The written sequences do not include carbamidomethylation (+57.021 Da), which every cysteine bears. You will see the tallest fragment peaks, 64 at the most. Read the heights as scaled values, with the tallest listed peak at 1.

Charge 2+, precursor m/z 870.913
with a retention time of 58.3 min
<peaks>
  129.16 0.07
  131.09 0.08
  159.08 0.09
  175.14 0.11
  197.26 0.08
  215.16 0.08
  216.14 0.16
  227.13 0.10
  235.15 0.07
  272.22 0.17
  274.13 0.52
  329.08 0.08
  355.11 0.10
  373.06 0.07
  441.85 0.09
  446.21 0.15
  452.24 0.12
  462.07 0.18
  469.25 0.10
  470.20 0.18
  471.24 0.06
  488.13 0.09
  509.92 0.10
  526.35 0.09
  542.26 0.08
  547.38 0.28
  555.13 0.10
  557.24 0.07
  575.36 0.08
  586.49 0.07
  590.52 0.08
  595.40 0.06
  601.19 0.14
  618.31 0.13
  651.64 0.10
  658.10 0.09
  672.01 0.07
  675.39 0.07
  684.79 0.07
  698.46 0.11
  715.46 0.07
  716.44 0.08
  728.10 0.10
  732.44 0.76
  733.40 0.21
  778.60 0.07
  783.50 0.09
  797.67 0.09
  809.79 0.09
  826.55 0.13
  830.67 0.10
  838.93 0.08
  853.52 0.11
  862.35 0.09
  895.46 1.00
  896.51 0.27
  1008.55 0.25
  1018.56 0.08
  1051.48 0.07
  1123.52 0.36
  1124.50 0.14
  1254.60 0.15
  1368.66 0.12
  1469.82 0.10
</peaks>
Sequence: SAITNMDIYGQTGDVR, probability 99%
Formula: C72H117N21O27S | Matched intensity: 61% | Order not fixed by the main ion series: S1-A2, G13-D14
Interpreted peaks: y1 = 175.14, y2 = 274.13, y4 = 446.21, y5 = 547.38, y6 = 675.39, y7 = 732.44, y8 = 895.46, y9 = 1008.55, y10 = 1123.52, y11 = 1254.60, y12 = 1368.66, y12 2+ = 684.79, y13 = 1469.82, b2 = 159.08, b3 = 272.22, b6 = 618.31, b7 = 733.40, b5-H2O = 469.25, b5-NH3 = 470.20, b6-NH3 = 601.19, b7-NH3 = 716.44, a2 = 131.09, b5-NH3 isotope = 471.24, y8 isotope = 896.51, y10 isotope = 1124.50

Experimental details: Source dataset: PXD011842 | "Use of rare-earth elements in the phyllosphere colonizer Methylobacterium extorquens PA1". This sample is of Methylorubrum extorquens PA1 origin. Sample conditions: strain: PA1; material: bacterial cells; setting: in planta (Arabidopsis thaliana phyllosphere). Cleavage enzyme: trypsin. The peptide ions were fragmented by HCD; the mass spectrometer was Orbitrap Fusion. MS2 resolution: low (0.5 m/z tolerance).